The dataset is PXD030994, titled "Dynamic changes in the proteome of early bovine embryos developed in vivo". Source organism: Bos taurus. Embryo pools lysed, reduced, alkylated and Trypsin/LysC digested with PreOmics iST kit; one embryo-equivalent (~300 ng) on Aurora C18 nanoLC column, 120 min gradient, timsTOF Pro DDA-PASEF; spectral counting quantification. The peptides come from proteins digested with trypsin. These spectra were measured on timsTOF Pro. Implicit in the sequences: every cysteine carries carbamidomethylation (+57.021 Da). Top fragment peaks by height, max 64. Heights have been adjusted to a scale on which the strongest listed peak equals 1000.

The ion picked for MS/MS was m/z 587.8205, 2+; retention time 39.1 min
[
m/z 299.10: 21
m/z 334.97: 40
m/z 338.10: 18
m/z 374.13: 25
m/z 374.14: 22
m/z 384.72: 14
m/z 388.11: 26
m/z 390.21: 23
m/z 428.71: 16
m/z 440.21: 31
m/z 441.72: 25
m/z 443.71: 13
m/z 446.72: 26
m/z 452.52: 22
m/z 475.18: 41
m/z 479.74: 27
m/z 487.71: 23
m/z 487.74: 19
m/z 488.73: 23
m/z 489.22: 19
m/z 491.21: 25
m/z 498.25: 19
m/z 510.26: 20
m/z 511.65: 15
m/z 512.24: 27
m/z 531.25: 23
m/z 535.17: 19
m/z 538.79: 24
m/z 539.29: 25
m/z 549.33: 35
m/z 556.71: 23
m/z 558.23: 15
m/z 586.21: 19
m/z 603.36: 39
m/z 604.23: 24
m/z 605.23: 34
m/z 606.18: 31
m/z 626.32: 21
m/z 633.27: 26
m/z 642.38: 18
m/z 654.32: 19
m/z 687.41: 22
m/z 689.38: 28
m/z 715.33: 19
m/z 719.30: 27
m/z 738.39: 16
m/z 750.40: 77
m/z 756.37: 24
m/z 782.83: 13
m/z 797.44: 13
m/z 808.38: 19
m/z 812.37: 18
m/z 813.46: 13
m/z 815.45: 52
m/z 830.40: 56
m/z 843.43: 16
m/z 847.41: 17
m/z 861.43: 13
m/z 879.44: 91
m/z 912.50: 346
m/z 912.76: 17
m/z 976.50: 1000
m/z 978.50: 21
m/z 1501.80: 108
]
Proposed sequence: VVPEM(ox)TELLK
Confidence: probable
Mods: oxidation on M5; Molecular formula: C52H91N11O17S; Error: -4.3 ppm; Explained intensity: 56%; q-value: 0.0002; Taxon: Bos taurus; Neutral mass: 1173.626 Da
Ion assignments:
[
m/z 299.10: 21 ?
m/z 334.97: 40 ?
m/z 338.10: 18 ?
m/z 374.13: 25 ?
m/z 374.14: 22 ?
m/z 384.72: 14 ?
m/z 388.11: 26 ?
m/z 390.21: 23 ?
m/z 428.71: 16 ?
m/z 440.21: 31 ?
m/z 441.72: 25 ?
m/z 443.71: 13 ?
m/z 446.72: 26 ?
m/z 452.52: 22 ?
m/z 475.18: 41 ?
m/z 479.74: 27 y8-H2O^2+
m/z 487.71: 23 ?
m/z 487.74: 19 ?
m/z 488.73: 23 ?
m/z 489.22: 19 ?
m/z 491.21: 25 int. M(ox)TEL
m/z 498.25: 19 ?
m/z 510.26: 20 ?
m/z 511.65: 15 ?
m/z 512.24: 27 ?
m/z 531.25: 23 ?
m/z 535.17: 19 ?
m/z 538.79: 24 ?
m/z 539.29: 25 ?
m/z 549.33: 35 ?
m/z 556.71: 23 ?
m/z 558.23: 15 ?
m/z 586.21: 19 ?
m/z 603.36: 39 y5
m/z 604.23: 24 int. PEM(ox)TE
m/z 605.23: 34 ?
m/z 606.18: 31 ?
m/z 626.32: 21 ?
m/z 633.27: 26 ?
m/z 642.38: 18 ?
m/z 654.32: 19 ?
m/z 687.41: 22 ?
m/z 689.38: 28 ?
m/z 715.33: 19 ?
m/z 719.30: 27 ?
m/z 738.39: 16 ?
m/z 750.40: 77 y6
m/z 756.37: 24 ?
m/z 782.83: 13 ?
m/z 797.44: 13 ?
m/z 808.38: 19 ?
m/z 812.37: 18 ?
m/z 813.46: 13 ?
m/z 815.45: 52 y7-CH4SO
m/z 830.40: 56 ?
m/z 843.43: 16 ?
m/z 847.41: 17 ?
m/z 861.43: 13 y7-H2O
m/z 879.44: 91 y7
m/z 912.50: 346 y8-CH4SO
m/z 912.76: 17 ?
m/z 976.50: 1000 y8
m/z 978.50: 21 ?
m/z 1501.80: 108 ?
]